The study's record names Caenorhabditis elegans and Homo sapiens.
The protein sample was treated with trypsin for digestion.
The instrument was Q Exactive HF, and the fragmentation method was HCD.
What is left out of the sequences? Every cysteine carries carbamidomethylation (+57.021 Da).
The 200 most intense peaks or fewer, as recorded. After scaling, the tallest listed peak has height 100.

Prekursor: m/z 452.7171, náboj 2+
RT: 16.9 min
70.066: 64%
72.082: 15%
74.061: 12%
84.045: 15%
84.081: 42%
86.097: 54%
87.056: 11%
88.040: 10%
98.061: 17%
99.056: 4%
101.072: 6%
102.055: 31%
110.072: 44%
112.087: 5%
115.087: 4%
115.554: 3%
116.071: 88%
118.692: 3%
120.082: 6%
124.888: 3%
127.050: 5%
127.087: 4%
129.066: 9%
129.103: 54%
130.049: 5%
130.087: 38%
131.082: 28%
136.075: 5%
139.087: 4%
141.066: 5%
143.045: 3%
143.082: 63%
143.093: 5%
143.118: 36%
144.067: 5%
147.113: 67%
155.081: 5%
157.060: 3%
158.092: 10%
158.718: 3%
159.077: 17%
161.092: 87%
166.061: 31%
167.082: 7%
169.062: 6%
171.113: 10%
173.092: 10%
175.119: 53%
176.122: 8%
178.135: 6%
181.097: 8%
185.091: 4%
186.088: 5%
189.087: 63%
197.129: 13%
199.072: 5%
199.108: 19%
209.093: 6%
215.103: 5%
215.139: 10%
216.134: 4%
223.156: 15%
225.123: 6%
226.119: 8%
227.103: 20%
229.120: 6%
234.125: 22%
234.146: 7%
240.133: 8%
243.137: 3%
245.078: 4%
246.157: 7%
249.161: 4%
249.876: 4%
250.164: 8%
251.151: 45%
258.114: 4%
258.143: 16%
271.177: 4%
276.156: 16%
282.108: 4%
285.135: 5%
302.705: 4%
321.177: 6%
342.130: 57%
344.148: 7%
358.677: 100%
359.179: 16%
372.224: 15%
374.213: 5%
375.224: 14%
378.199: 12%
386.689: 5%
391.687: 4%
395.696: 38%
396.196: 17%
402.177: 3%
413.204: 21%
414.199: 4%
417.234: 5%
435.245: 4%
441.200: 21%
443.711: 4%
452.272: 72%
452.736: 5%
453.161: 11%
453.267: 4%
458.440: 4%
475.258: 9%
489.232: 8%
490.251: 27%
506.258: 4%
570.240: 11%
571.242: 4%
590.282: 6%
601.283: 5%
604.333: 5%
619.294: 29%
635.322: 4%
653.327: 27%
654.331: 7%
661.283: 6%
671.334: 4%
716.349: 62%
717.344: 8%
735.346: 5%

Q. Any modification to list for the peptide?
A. No modifications to list.

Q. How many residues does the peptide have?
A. A total of 8 residues.

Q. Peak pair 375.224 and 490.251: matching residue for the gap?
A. Gap 115.027: aspartate (D), residue mass 115.027.

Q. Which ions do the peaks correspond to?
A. 147.113 -> y1 | 276.156 -> y2 | 375.224 -> y3 | 490.251 -> y4 | 619.294 -> y5 | 716.349 -> y6 | 358.677 -> y6++ | 189.087 -> b2 | 129.103 -> y1-H2O | 130.087 -> y1-NH3 | 601.283 -> y5-H2O | 161.092 -> a2 | 258.143 -> a3 | 443.711 -> precursor-H2O++ | 342.130 -> internal PED | 344.148 -> internal EDV | 441.200 -> internal PEDV | 570.240 -> internal PEDVE | 70.066 -> P immonium | 72.082 -> V immonium | 74.061 -> T immonium | 84.045 -> E-H2O immonium | 84.081 -> K-NH3 immonium | 88.040 -> D immonium | 102.055 -> E immonium | 359.179 -> y6++ isotope | 571.242 -> internal PEDVE isotope

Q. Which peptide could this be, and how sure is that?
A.
- STPEDVEK | 0.99

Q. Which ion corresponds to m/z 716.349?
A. m/z 716.349 corresponds to y6, i.e. the last 6 residues (PEDVEK), charge 1+.

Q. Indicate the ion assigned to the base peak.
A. You are looking at y6++ at m/z 358.677, which corresponds to the last 6 residues (PEDVEK), charge 2+.

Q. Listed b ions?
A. b2.

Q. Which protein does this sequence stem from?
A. GTP-binding protein cgp-1 (cgp-1, Q18905, Caenorhabditis elegans), residues 43 to 50.